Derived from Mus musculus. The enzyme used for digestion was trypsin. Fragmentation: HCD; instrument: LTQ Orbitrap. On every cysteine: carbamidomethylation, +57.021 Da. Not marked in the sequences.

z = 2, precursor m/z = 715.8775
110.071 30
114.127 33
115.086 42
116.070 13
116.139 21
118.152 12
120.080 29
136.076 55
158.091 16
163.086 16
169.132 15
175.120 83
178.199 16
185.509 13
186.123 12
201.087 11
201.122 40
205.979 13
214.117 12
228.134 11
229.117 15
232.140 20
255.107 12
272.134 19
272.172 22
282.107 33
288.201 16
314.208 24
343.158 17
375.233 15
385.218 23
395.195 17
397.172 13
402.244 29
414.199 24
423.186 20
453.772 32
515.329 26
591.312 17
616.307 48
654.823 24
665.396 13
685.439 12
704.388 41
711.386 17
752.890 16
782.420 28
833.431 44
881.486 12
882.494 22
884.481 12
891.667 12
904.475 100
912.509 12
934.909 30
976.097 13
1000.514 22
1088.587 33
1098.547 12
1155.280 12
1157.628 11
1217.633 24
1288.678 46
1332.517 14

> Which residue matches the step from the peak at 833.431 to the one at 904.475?
The gap is 71.044, which matches alanine (A), residue mass 71.037.

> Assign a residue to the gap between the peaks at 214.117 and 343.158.
The match is glutamate (E): gap 129.041, residue mass 129.043.

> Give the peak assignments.
y1 = 175.12, y2 = 288.20, y3 = 375.23, y5 = 591.31, y6 = 704.39, y7 = 833.43, y8 = 904.48, y10 = 1088.59, y11 = 1217.63, y12 = 1288.68, b2 = 214.12, b3 = 343.16, b4 = 414.20, y1-NH3 = 158.09, y9-NH3 = 1000.51, b4-NH3 = 397.17, a1 = 115.09, a2 = 186.12

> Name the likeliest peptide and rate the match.
(+28.03)-NAEALAELSESLR
Match probability: 0.90